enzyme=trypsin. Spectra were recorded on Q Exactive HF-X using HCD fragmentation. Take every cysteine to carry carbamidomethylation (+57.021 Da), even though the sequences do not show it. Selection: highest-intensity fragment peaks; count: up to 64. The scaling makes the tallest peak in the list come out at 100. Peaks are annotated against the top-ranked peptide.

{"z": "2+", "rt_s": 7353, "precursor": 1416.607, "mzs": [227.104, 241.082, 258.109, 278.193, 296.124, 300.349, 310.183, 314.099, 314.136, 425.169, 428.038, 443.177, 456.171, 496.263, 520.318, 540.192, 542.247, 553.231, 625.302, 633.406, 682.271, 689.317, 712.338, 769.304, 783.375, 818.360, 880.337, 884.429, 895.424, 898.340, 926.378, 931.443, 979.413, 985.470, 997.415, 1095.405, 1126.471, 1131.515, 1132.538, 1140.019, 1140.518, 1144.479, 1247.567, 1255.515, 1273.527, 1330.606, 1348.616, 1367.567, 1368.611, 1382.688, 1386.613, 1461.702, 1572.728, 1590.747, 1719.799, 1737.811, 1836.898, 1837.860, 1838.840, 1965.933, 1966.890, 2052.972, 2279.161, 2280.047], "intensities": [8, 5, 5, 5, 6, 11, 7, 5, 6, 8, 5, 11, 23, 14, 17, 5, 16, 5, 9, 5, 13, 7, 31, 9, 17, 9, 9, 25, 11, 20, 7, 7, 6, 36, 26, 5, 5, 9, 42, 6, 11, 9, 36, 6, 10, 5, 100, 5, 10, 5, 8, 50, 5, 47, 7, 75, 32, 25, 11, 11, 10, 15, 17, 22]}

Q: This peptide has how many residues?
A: It contains 24 residues.

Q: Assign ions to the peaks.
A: int EP at 227.104; b3 at 258.109; int PES-H2O at 296.124; y2 at 310.183; int PES at 314.136; int EPES at 443.177; b5-H3PO4 at 456.171; y3 at 496.263; int PESEV at 542.247; b6-H3PO4 at 553.231; y4 at 625.302; b7-H3PO4 at 682.271; int PESEVF at 689.317; y5 at 712.338; b8-H3PO4 at 769.304; y6 at 783.375; y7 at 884.429; b9-H3PO4 at 898.340; y8 at 985.470; b10-H3PO4 at 997.415; y19-NH3²⁺ at 1131.515; y9 at 1132.538; b11-H3PO4 at 1144.479; y10 at 1247.567; b12-H3PO4 at 1273.527; y11-H2O at 1330.606; y11 at 1348.616; b13-H3PO4 at 1386.613; y12 at 1461.702; y13-H2O at 1572.728; y13 at 1590.747; y14-H2O at 1719.799; y14 at 1737.811; y16 at 1965.933; y17 at 2052.972

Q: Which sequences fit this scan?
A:
1. AADS[Phospho]EPESEVFEITDFTTASEWER[Label:13C(6)], probability 0.99

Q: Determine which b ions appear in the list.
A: b3.